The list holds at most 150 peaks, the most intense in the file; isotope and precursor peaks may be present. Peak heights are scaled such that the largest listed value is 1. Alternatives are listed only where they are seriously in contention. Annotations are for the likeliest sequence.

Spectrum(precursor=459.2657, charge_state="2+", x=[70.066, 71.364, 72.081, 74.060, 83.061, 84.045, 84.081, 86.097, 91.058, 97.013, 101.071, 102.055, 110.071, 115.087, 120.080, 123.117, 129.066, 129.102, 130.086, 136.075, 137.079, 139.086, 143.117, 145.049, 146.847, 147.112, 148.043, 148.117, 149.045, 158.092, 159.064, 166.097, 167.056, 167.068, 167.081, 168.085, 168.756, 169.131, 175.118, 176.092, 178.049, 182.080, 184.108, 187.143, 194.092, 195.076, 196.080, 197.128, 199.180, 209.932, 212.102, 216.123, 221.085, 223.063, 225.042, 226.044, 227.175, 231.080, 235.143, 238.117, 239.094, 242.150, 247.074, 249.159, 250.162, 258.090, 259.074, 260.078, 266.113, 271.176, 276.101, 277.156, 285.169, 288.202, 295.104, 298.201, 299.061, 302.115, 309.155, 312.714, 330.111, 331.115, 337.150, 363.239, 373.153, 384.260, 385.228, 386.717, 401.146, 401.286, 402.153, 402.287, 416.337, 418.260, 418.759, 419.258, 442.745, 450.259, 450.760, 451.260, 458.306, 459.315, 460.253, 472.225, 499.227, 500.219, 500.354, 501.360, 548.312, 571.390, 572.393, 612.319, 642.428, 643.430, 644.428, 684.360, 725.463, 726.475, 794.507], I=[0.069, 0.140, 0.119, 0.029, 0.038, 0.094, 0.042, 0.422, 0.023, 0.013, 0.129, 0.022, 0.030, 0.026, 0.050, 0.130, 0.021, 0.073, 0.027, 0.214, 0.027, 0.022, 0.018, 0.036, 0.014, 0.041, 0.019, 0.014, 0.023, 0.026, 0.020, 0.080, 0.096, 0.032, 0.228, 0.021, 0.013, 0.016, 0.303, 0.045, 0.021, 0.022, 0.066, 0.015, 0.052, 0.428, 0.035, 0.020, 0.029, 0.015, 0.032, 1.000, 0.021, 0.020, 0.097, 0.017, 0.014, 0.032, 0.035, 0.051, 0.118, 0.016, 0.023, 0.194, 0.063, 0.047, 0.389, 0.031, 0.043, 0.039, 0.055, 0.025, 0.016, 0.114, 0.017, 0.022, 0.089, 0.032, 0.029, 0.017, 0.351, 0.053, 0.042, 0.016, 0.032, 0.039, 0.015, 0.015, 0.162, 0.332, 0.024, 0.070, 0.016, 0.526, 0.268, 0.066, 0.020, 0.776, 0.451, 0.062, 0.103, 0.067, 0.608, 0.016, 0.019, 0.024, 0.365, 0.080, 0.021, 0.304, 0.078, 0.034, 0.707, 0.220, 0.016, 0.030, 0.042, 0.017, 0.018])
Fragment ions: 72.081 [imm(V)]; 84.045 [imm(Q-17)]; 86.097 [imm(L/I)]; 101.071 [a(1)]; 158.092 [y(1)-17]; 175.118 [y(1)]; 199.180 [internal-LL-28]; 212.102 [b(2)-64]; 227.175 [internal-LL]; 242.150 [internal-AAV]; 258.090 [b(2)-18]; 259.074 [b(2)-17]; 260.078 [b(2)-17 iso1]; 271.176 [y(2)-17]; 276.101 [b(2)]; 288.202 [y(2)]; 330.111 [b(3)-17]; 331.115 [b(3)-17 iso1]; 384.260 [y(3)-17]; 401.146 [b(4)-17]; 401.286 [y(3)]; 402.153 [b(4)-17 iso1]; 402.287 [y(3) iso1]; 450.259 [precursor-18(2+)]; 450.760 [precursor-18(2+) iso1]; 451.260 [precursor-18(2+) iso2]; 499.227 [b(5)-18]; 500.219 [b(5)-17]; 500.354 [y(4)]; 501.360 [y(4) iso1]; 571.390 [y(5)]; 572.393 [y(5) iso1]; 612.319 [b(6)-18]; 642.428 [y(6)]; 643.430 [y(6) iso1]; 644.428 [y(6) iso2]; 725.463 [y(7)-64]; 726.475 [y(7)-64 iso1]
Peptide matches:
1) QM(+15.99)AAVLLR	0.90
Molecular formula: C39H72N12O11S | Monoisotopic mass: 916.5164 Da | Share of listed intensity explained: 49% | Bond coverage: 6 of 7 | Precursor neutral mass: 916.517 Da

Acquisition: The origin of the sample is Homo sapiens. The mass spectrometer used for acquisition was Q Exactive.